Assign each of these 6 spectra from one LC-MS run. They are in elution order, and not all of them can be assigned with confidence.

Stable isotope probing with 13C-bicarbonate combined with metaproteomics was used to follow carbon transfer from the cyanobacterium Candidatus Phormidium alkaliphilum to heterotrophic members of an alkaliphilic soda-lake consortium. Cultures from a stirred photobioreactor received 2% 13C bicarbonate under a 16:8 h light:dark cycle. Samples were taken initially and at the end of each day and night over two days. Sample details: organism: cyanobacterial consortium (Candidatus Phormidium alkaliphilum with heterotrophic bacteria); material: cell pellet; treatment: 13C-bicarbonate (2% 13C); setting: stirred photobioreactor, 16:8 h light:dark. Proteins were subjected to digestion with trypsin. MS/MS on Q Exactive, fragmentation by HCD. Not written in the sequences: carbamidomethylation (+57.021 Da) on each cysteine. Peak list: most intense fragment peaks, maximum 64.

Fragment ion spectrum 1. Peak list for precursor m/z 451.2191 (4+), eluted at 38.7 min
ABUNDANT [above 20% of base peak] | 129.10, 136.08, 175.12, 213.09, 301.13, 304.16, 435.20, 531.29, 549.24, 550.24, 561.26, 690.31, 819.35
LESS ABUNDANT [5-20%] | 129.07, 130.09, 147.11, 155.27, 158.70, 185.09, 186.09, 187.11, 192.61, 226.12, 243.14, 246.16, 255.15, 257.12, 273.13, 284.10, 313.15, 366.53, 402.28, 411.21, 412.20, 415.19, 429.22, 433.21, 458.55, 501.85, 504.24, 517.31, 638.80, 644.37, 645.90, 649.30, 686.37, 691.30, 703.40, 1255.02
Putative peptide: KYHPDVNKEEGAEER as its M+1 isotope
Probability: 98%
Mods: none | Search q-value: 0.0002 | Stretches of unproven order: K1-H3, P4-K8
Assigned peaks: 136.08 = Imm-Y | 175.12 = y1 | 304.16 = y2 | 411.21 = b3-H2O | 412.20 = b3-NH3 | 415.19 = y3-H2O | 429.22 = b3 | 433.21 = y3 | 504.24 = y4 | 561.26 = y5 | 649.30 = b11(2+) | 690.31 = y6 | 819.35 = y7

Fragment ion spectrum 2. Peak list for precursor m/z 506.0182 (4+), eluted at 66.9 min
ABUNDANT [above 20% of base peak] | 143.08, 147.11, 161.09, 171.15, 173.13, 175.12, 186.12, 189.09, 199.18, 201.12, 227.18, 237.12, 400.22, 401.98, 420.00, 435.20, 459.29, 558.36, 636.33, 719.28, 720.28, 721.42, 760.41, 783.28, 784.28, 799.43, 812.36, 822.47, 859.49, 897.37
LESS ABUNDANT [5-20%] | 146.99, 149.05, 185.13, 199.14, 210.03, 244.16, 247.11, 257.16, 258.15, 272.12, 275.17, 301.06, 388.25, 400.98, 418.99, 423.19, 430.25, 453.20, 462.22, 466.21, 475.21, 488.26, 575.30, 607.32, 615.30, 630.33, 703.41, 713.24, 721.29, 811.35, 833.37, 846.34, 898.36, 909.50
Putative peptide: LSGGDHLHSGTVVGKLEGEK as its M+1 isotope
Probability: 90%
Mods: none | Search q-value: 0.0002 | Stretches of unproven order: G4-V12, E17-E19
Assigned peaks: 147.11 = y1 | 173.13 = a2 | 201.12 = b2 | 258.15 = b3 | 430.25 = y8(2+) | 462.22 = y4 | 575.30 = y5 | 607.32 = y18(3+) | 636.33 = y19(3+) | 703.41 = y6 | 760.41 = y7 | 859.49 = y8

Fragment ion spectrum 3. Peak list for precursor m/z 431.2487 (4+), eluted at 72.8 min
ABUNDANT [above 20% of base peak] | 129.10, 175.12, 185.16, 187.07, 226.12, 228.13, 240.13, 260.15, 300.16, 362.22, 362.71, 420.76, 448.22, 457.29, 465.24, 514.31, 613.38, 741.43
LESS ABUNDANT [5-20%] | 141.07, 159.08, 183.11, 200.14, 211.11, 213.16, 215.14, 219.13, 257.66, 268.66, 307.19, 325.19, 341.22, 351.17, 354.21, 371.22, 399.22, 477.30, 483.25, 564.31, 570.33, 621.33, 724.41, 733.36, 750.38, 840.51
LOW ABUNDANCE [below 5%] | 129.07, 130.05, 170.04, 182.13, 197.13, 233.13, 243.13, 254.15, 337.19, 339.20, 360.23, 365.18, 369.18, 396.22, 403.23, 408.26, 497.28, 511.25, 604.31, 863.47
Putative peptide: EKPQVGEIVQVGPGKR as its M+1 isotope
Probability: 99%
Mods: none | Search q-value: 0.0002 | Stretches of unproven order: E1-Q4, G6-E7, G14-K15
Assigned peaks: 159.08 = int. GE-CO | 175.12 = y1 | 185.16 = int. IV-CO | 187.07 = int. GE | 200.14 = int. QV-CO | 213.16 = int. IV | 215.14 = int. EI-CO | 226.12 = int. PQ | 228.13 = int. QV | 233.13 = b4-H2O(2+) | 240.13 = b2-H2O | 243.13 = int. EI | 254.15 = int. VGP | 257.66 = y5(2+) | 300.16 = int. GEI | 307.19 = y6(2+) | 325.19 = int. PQV | 337.19 = b3-H2O | 341.22 = int. IVQ | 354.21 = int. KPQ | 360.23 = y3 | 362.71 = y7-NH3(2+) | 371.22 = y7(2+) | 399.22 = int. VGEI | 420.76 = y8(2+) | 457.29 = y4 | 465.24 = b4-H2O | 477.30 = y9(2+) | 483.25 = b4 | 497.28 = y5-NH3 | 511.25 = int. PQVGE | 514.31 = y5 | 564.31 = b5-H2O | 570.33 = y11(2+) | 613.38 = y6 | 621.33 = b6-H2O | 724.41 = y7-NH3 | 741.43 = y7 | 750.38 = b7-H2O | 840.51 = y8 | 863.47 = b8-H2O

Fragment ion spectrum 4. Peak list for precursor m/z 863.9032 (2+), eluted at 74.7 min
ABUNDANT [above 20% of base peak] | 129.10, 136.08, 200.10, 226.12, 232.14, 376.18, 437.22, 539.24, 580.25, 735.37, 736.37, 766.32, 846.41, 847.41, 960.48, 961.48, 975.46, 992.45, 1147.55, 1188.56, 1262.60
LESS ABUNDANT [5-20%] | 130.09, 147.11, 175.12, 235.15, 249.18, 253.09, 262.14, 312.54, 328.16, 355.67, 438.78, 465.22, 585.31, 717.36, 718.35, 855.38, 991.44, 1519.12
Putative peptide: AQQHDWPQPVYNDK as its M+1 isotope
Probability: 99%
Mods: none | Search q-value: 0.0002 | Stretches of unproven order: A1-Q2, P7-Q8, P9-V10
Assigned peaks: 129.10 = y1-H2O | 130.09 = y1-NH3 | 136.08 = Imm-Y | 147.11 = y1 | 200.10 = b2 | 226.12 = int. PQ | 253.09 = int. HD | 262.14 = y2 | 328.16 = b3 | 376.18 = y3 | 437.22 = a4 | 465.22 = b4 | 539.24 = y4 | 580.25 = b5 | 717.36 = y6-H2O | 735.37 = y6 | 736.37 = y6+i | 766.32 = b6 | 960.48 = y8 | 961.48 = y8+i | 991.44 = b8

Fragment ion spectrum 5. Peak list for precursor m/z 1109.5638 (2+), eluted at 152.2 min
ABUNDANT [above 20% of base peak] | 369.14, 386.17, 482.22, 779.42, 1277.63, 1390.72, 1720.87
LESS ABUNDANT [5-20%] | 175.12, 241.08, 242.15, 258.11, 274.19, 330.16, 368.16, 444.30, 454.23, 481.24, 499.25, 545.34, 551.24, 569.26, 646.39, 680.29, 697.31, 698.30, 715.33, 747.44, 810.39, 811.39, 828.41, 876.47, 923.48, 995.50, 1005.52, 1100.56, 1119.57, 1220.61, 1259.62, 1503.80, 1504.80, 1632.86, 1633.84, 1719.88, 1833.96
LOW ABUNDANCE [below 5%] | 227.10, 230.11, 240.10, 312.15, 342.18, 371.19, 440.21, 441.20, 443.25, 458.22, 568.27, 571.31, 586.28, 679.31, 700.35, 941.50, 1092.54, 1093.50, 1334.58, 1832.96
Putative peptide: no reliable match

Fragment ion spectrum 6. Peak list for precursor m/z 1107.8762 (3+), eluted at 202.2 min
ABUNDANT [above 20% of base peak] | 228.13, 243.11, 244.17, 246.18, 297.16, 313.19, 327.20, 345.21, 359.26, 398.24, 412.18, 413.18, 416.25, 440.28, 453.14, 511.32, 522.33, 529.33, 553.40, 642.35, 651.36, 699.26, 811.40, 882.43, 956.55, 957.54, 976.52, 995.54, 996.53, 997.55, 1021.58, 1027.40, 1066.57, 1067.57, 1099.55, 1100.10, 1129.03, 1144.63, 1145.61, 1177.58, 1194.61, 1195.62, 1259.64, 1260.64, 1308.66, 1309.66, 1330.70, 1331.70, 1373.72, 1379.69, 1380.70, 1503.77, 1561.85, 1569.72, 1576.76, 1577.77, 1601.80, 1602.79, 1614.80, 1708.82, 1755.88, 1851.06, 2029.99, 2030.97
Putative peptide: LVNLAAAEGHPSAVMDMSFANQALACEYLVK as its M+1 isotope
Probability: 95%
Mods: only the fixed ones | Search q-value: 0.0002 | Stretches of unproven order: L1-N3, A6-H10, P11-V14, M15-D16, M17-F19, V30-K31
Assigned peaks: 246.18 = y2 | 313.19 = int. QAL | 327.20 = b3 | 359.26 = y3 | 398.24 = int. VNLA | 440.28 = b4 | 453.14 = int. CEY | 511.32 = b5 | 522.33 = y4 | 651.36 = y5 | 811.40 = y6 | 882.43 = y7 | 976.52 = b10 | 995.54 = y8 | 1066.57 = y9 | 1067.57 = y9+i | 1177.58 = y10-NH3 | 1194.61 = y10 | 1308.66 = y11 | 1309.66 = y11+i | 1330.70 = b14 | 1331.70 = b14+i | 1379.69 = y12 | 1380.70 = y12+i | 1576.76 = b16 | 1577.77 = b16+i